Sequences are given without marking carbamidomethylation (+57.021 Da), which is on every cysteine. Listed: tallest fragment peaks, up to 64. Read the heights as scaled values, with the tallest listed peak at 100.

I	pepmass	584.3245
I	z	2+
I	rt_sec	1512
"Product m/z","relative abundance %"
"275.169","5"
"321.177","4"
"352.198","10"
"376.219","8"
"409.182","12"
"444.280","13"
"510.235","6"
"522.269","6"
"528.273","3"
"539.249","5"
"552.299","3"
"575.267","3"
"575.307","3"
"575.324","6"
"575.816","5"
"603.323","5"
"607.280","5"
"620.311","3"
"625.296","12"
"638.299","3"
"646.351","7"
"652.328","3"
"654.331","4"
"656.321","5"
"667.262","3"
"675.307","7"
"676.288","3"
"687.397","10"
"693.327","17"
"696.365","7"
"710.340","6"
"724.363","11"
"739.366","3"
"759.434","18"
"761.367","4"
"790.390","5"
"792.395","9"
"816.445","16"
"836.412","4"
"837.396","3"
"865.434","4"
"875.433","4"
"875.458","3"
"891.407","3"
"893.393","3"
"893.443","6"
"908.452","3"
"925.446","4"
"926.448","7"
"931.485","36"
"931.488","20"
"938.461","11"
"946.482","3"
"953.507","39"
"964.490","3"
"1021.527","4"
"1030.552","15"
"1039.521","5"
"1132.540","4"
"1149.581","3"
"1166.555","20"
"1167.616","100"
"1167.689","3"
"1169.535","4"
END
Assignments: 953.507 (y9), 816.445 (y8), 444.280 (y4), 625.296 (b6), 724.363 (b7), 352.198 (b3), 687.397 (y7), 696.365 (a7), 575.324 (parent-H2O 2+), 575.816 (parent-NH3 2+), 607.280 (b6-H2O), 1021.527 (b10), 908.452 (b9)
Leading candidate: TLHESGVPSLK
Estimated confidence: 99%
Alternatives: n/a
Modified residues: none | Formula: C51H86N14O17 | Calculated mass: 1166.6295 Da | Error: +4.2 ppm | Share of listed intensity explained: 25% | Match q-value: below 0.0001 | Stretches of unproven order: T1-L2, S5-G6, P8-S9

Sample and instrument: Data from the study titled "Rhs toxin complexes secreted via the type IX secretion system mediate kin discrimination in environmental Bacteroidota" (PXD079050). The sample under study is from Chryseobacterium nematophagum. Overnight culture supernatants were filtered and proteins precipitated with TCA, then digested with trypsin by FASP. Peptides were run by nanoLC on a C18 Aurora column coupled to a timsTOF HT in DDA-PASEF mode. Recorded for this sample: material: culture supernatant (secreted proteins); time: overnight culture; extract: TCA precipitation. Enzyme: trypsin. Measured on timsTOF HT.